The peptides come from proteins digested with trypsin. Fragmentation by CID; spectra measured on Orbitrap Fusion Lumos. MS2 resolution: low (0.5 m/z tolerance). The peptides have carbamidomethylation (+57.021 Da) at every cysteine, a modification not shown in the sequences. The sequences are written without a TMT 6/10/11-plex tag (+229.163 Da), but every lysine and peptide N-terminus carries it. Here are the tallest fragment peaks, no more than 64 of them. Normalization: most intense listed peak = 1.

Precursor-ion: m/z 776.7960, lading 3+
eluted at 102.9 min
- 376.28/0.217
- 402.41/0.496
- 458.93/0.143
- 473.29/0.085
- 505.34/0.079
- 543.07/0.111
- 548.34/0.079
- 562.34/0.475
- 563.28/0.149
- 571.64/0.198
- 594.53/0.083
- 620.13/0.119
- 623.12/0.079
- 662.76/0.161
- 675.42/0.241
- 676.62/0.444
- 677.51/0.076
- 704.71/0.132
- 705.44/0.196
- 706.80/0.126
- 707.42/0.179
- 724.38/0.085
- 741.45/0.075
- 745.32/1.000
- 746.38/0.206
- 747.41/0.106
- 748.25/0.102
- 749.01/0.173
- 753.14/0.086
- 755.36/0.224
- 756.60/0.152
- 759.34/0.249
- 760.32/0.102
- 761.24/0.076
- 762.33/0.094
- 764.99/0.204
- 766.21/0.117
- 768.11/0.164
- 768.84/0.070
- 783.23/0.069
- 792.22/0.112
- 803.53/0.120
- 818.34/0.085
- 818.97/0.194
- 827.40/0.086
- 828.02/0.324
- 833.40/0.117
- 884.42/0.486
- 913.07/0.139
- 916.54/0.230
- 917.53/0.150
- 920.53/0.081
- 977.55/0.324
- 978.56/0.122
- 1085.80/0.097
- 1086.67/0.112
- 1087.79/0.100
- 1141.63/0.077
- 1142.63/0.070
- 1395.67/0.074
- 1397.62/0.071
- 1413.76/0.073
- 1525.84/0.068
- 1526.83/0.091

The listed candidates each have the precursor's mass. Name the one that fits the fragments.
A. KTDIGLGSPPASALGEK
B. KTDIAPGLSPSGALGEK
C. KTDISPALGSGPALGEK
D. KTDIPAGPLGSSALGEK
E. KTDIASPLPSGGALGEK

D, peptide KTDIPAGPLGSSALGEK. Matching the b and y ions to the spectrum gives 18 for A, 20 for B, 15 for C, 26 for D and 15 for E.

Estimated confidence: near certain, 99%
Ion assignments: 402.41 b3++, 884.42 b14++, 562.34 y3, 676.62 b9++, 977.55 y8, 675.42 y4, 916.54 b4, 376.28 y1, 571.64 b7++, 818.97 b13-NH3++ or b13-H2O++, 917.53 b4 isotope, 563.28 y3 isotope, 458.93 b4++, 706.80 y13++, 978.56 y8 isotope, 803.53 b3, 620.13 b8++, 833.40 y6, 792.22 b12++, 543.07 b6++, 827.40 b13++, 594.53 y10++, 920.53 y7, 623.12 y11++, 505.34 y2, 1141.63 b7, 1395.67 y13-NH3, 1142.63 b7 isotope, 1525.84 y14